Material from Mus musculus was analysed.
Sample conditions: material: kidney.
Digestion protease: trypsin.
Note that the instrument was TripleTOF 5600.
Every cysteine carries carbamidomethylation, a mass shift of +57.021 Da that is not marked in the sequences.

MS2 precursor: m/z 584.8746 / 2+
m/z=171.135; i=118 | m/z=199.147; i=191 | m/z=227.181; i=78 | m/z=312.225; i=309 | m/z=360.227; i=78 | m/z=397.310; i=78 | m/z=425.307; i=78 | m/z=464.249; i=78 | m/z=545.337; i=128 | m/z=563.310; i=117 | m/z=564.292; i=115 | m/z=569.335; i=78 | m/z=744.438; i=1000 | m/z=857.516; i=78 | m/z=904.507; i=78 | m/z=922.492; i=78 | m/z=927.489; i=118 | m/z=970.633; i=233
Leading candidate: VVLIPYVLPR (70%); alternatively anything else (30%)
Neutral mass: 1167.735 Da
Labelled peaks: y6 = 744.438; y7 = 857.516; b2 = 199.147; b3 = 312.225; b4 = 425.307; a4 = 397.310